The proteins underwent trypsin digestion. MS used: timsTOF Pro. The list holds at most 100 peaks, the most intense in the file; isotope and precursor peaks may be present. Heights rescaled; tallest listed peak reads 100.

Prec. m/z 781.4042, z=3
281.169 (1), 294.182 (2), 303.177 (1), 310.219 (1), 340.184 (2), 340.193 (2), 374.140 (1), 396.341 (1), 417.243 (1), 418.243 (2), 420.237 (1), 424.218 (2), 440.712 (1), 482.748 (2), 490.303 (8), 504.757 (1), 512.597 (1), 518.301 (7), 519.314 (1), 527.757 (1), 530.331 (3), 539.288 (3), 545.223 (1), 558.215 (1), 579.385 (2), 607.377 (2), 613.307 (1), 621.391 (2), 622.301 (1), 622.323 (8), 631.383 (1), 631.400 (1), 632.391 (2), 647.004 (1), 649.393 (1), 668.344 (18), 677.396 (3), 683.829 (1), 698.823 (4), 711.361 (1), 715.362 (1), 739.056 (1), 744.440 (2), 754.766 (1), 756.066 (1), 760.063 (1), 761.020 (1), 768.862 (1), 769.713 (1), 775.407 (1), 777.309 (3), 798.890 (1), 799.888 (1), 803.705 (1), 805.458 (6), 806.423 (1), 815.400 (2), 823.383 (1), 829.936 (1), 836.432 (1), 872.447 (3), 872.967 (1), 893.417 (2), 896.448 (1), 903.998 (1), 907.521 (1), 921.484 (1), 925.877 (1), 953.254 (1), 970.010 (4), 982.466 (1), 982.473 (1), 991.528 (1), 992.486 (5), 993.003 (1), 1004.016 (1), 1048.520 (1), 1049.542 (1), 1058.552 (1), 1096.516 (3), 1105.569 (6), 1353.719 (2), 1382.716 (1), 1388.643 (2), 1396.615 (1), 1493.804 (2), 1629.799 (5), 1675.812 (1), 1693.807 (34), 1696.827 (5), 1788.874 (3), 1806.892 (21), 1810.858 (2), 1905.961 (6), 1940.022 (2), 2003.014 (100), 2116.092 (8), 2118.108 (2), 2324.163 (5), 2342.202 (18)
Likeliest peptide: EPIPVLPTVHYNM(+15.99)GGVPTNYK, 99%
PTMs: oxidation on M13; Elemental formula: C107H164N26O31S; Mass error: +5.6 ppm; Backbone bonds with an ion: 11 of 20; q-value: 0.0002; Observed mass: 2341.191 Da
Fragment ions: 340.184 b(3), 424.218 y(3), 518.301 b(5)-18, 622.323 y(5), 631.383 b(6)-18, 649.393 b(6), 668.344 y(18)^3+, 698.823 y(12)^2+, 775.407 p-18^3+, 798.890 y(14)^2+, 982.466 y(9), 993.003 y(18)-18^2+, 1049.542 y(19)-18^2+, 1058.552 y(19)^2+, 1096.516 y(10), 1629.799 y(15)-64, 1675.812 y(15)-18, 1693.807 y(15), 1788.874 y(16)-18, 1806.892 y(16), 1905.961 y(17), 2003.014 y(18), 2116.092 y(19), 2342.202 p